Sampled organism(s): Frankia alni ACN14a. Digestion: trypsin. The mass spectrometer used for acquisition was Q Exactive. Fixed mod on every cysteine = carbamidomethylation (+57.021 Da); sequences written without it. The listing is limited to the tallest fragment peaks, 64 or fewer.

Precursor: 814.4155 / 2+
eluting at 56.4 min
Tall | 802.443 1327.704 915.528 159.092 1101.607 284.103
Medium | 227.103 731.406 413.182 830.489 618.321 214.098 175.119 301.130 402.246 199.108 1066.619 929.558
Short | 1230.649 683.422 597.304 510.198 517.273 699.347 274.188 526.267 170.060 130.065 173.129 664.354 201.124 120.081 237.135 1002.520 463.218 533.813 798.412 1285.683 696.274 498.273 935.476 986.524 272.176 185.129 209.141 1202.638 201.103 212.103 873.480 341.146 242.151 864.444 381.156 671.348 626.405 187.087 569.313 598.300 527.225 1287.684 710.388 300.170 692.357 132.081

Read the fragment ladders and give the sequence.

The 2+ precursor ion, m/z 814.4155, has neutral mass 1626.816 Da.

From a start of water plus a proton (19.018), the y ions read from the C-terminal end:
y1 175.119: +156.101 = R
y2 274.188: +99.069 = V
y3 402.246: +128.058 = Q
y4 517.273: +115.027 = D
y5 618.321: +101.048 = T
y6 731.406: +113.085 = L/I
y7 802.443: +71.037 = A
y8 915.528: +113.085 = L/I
y9 1101.607: +186.079 = W
y10 1230.649: +129.042 = E
y11 1327.704: +97.055 = P
Beyond the last y ion, up to the whole peptide (MH+): 300.12 = a gap that may be H + Y, or N + W (this step gives no order)

For the b series, read from the N-terminus and start from a proton (1.007):
b2 301.130: +300.123 = a gap that may be H + Y, or N + W (this step gives no order)
b4 527.225: +226.095 = a gap that may be E + P (this step gives no order)

From these steps alone: {300.123}PEWLALTDQVR. Leu and Ile weigh the same, so both are written L.

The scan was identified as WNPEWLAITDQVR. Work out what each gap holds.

The gap of 300.123 is WN, calculated 300.122.
Total: 1626.815 Da calculated, 1626.816 Da from the precursor.

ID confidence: 0.99
Ion assignments:
m/z 802.443: y7
m/z 1327.704: y11
m/z 915.528: y8
m/z 159.092: imm(W)
m/z 1101.607: y9
m/z 284.103: b2-17
m/z 227.103: int. PE
m/z 731.406: y6
m/z 413.182: int. PEW
m/z 618.321: y5
m/z 175.119: y1
m/z 301.130: b2
m/z 402.246: y3
m/z 199.108: int. PE-28
m/z 1230.649: y10
m/z 597.304: int. PEWLA
m/z 510.198: b4-17
m/z 517.273: y4
m/z 274.188: y2
m/z 526.267: int. PEWL
m/z 664.354: y11^2+
m/z 696.274: b5-17
m/z 272.176: int. WL-28
m/z 185.129: int. LA
m/z 212.103: int. NP
m/z 341.146: int. NPE
m/z 381.156: b3-17
m/z 527.225: b4
m/z 710.388: int. PEWLAI
m/z 300.170: int. WL